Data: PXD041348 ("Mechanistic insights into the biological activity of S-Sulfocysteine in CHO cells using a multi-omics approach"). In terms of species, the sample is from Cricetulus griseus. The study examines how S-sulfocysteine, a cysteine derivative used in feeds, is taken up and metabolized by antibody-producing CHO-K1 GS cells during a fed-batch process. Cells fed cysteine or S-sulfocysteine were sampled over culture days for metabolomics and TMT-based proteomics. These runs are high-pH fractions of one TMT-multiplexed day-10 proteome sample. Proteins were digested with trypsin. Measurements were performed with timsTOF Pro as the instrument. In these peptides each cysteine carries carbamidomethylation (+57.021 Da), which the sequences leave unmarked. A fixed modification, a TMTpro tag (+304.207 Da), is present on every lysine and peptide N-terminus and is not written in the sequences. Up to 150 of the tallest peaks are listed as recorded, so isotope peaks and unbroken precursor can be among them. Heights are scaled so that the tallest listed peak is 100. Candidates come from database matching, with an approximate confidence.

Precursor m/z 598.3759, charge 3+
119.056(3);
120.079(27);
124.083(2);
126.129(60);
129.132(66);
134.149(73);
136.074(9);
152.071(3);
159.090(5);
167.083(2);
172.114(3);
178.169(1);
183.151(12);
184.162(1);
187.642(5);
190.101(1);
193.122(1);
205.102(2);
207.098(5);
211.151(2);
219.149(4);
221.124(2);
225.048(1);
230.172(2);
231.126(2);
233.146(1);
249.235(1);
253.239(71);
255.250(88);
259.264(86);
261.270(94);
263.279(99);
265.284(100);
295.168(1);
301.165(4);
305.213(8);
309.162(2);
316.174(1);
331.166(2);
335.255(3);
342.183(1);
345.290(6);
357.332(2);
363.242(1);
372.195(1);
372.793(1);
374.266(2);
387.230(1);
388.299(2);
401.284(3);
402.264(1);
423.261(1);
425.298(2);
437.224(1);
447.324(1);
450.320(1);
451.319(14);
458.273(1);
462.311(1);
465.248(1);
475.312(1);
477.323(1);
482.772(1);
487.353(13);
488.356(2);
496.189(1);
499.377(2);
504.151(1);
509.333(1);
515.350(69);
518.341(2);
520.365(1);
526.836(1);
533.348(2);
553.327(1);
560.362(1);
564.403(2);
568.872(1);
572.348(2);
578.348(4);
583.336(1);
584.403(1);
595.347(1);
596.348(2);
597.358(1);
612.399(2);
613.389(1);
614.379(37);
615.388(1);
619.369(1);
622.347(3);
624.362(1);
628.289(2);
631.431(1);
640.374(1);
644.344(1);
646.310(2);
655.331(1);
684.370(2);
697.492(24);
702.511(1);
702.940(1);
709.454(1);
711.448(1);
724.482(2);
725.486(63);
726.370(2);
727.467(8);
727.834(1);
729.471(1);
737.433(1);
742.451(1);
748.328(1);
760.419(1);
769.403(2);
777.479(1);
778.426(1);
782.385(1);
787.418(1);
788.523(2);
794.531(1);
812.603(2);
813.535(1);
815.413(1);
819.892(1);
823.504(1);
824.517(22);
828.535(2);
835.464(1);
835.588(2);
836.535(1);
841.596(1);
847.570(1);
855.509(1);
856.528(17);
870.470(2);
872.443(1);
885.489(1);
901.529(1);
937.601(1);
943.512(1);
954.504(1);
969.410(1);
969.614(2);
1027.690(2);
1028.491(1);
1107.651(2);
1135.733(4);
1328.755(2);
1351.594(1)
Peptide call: PLPIMLPIYK
Confidence: 0.99
Calculated monoisotopic mass: 1792.1182 Da; Matched intensity: 40%; Backbone bonds with an ion: 9 of 9; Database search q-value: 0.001; Taxon: Cricetulus griseus; Observed mass: 1792.106 Da; Order not shown by the fragments: none
Explained peaks: 451.319 y(1); 614.379 y(2); 727.467 y(3); 824.517 y(4); 937.601 y(5); 402.264 b(1); 515.350 b(2); 612.399 b(3); 725.486 b(4); 856.528 b(5); 969.614 b(6); 709.454 y(3)-H2O; 374.266 a(1); 487.353 a(2); 584.403 a(3); 697.492 a(4); 828.535 a(5); 342.183 internal-PIM; 136.074 imm(Y); 305.213 tag ion; 126.129 tag reporter; 129.132 tag reporter; 134.149 tag reporter; 488.356 a(2) isotope; 615.388 y(2) isotope